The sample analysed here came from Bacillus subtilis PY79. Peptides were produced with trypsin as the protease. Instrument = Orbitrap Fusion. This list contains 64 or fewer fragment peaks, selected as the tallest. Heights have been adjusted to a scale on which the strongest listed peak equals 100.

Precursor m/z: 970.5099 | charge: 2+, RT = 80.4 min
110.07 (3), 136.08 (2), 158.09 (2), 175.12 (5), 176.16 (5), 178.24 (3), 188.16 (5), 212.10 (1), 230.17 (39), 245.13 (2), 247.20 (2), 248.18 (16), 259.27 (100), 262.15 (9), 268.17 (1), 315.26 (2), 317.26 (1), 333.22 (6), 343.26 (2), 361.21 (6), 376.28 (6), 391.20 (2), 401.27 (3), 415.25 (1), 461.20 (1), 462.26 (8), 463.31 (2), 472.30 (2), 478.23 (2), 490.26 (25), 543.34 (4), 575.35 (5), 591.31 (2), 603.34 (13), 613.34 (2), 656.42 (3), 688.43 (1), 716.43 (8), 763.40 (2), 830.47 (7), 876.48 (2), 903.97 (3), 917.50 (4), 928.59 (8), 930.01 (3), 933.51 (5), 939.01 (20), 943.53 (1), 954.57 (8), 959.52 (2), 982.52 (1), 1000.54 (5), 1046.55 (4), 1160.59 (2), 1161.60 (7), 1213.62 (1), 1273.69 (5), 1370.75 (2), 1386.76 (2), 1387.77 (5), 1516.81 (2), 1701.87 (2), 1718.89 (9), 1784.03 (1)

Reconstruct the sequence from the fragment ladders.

Precursor (2+) at m/z 970.5099: neutral mass 1939.005 Da.

In the y series, reading runs from the C-terminus and begins at water plus a proton (19.018):
y1 175.12: +156.10 = R
y2 262.15: +87.03 = S
y3 391.20: +129.05 = E
y4 478.23: +87.03 = S
y5 591.31: +113.08 = L/I
y7 763.40: +172.09 = maybe A + T; order not shown
y8 876.48: +113.08 = L/I
Gap from the last y ion to MH+: 1063.53 = a gap, left open

b ions in order from the N-terminus, measured from a proton (1.007):
b1 361.21: +360.20 = M with the terminal +229.16
b2 490.26: +129.05 = E
b3 603.34: +113.08 = L/I
b4 716.43: +113.09 = L/I
b5 830.47: +114.04 = N
b6 917.50: +87.03 = S

Given the precursor mass, the b ion at 917.50 and the y ion at 876.48 break bonds that are 147.04 apart: M(+15.99)

Together the steps give (tmt)-MELLNSM(ox)L[gap 172.09]LSESR, with each open stretch written as its mass. Mass does not tell L from I, so L stands for either.

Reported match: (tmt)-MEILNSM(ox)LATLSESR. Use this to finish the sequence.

172.09 = AT (calculated 172.085)
Peptide mass: 1938.996 Da (calculated).

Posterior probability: 0.99
Matched peaks:
- 175.12: y1
- 262.15: y2
- 391.20: y3
- 478.23: y4
- 591.31: y5
- 763.40: y7
- 876.48: y8
- 361.21: b1
- 490.26: b2
- 603.34: b3
- 716.43: b4
- 830.47: b5
- 917.50: b6
- 158.09: y1-NH3
- 245.13: y2-NH3
- 461.20: y4-NH3
- 959.52: y9-CH4SO
- 1046.55: y10-CH4SO
- 1273.69: y12-CH4SO
- 1000.54: b7-CH4SO
- 1160.59: b8-NH3
- 333.22: a1
- 462.26: a2
- 575.35: a3
- 688.43: a4
- 230.17: whole tag